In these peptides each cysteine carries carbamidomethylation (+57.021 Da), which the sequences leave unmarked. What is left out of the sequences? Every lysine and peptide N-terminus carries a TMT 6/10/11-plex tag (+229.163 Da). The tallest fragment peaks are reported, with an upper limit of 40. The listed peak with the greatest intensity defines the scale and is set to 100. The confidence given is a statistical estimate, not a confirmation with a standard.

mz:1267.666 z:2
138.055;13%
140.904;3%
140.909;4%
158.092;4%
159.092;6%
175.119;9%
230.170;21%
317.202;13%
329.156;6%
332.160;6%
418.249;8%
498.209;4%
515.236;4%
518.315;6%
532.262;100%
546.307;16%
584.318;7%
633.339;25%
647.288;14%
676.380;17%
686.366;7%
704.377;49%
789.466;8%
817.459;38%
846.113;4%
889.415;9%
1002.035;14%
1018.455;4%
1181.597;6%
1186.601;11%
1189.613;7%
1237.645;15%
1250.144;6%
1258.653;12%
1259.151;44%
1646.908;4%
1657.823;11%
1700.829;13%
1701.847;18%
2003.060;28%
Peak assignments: {"y1-NH3": 158.092, "immonium W": 159.092, "y1": 175.119, "cleaved tag": 230.170, "b1": 317.202, "y3-NH3": 329.156, "PYA internal": 332.160, "b2": 418.249, "y4-NH3": 515.236, "a3": 518.315, "y4": 532.262, "b3": 546.307, "b4": 633.339, "y5": 647.288, "a5": 676.380, "b5-H2O": 686.366, "b5": 704.377, "a6": 789.466, "b6": 817.459, "y7": 889.415, "b16++": 1002.035, "y8": 1018.455, "parent-H2O++": 1258.653, "parent-NH3++": 1259.151, "y14-NH3": 1700.829, "b16": 2003.060}
Suggested sequence: STQSAIPYALRVELEDWNGR [secure]
Matched intensity: 81%; Bonds covered: 11 of 19; Specificity: one end was not made by the enzyme; Order not shown by the fragments: P7-V12, L14-E15, W17-G19

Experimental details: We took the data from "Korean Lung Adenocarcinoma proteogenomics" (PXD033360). The origin of the sample is Homo sapiens. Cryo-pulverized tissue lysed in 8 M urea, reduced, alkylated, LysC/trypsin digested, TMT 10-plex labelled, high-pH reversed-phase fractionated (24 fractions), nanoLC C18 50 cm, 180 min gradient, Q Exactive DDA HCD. The sample: material: lung tissue; clinical group: never-smoker lung adenocarcinoma without EGFR or ALK alteration; extract: tryptic peptides, high-pH reversed-phase fraction, global proteome; fraction: 18. Digestion was done with trypsin. Instrument: Q Exactive, HCD.